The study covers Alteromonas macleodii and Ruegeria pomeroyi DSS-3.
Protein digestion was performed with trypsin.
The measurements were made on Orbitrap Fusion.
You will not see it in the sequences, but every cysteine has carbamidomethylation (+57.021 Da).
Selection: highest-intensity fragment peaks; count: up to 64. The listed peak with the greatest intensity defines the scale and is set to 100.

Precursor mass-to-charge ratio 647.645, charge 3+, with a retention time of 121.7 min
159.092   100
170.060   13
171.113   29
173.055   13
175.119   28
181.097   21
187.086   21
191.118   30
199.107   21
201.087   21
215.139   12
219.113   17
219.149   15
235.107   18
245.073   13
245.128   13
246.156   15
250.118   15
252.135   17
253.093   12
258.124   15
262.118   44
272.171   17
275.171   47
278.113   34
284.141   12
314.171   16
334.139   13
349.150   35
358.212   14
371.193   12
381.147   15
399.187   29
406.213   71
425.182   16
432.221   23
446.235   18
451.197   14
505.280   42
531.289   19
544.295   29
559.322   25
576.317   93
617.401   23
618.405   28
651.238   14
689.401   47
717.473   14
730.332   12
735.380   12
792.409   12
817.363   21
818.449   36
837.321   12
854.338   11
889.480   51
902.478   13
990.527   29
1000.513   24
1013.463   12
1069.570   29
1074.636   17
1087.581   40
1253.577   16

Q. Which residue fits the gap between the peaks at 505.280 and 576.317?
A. Here the gap is 71.037, a match for alanine (A) with its residue mass of 71.037.

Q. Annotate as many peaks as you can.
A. {"y3 +GAK": 275.171, "y4 +M": 406.213, "y5 +V": 505.280, "y6 +A": 576.317, "y7 +I": 689.401, "y8 +E": 818.449, "y9 +A": 889.480, "y10 +T": 990.527, "y11 +P": 1087.581, "y11(2+)": 544.295, "b2 +GD": 173.055, "b7": 854.338, "y11-H2O": 1069.570, "b6-NH3": 651.238, "b7-NH3": 837.321, "internal-AV": 171.113, "internal-PT-H2O": 181.097, "internal-PT": 199.107, "internal-AE": 201.087, "internal-YA": 235.107, "internal-NY-CO": 250.118, "internal-AW": 258.124, "internal-FN": 262.118, "internal-NY": 278.113, "internal-WP": 284.141, "internal-AEI": 314.171, "internal-NYA": 349.150, "internal-PTAE": 399.187, "internal-FNY": 425.182, "immonium W": 159.092}

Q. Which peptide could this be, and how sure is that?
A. GDFNYAWPTAEIAVMGAK
Confidence: high, 99%

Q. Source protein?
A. Propionyl-CoA carboxylase beta chain (pccB, Q5LUG0, Ruegeria pomeroyi), residues 416 to 433.

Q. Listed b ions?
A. b2 and b7.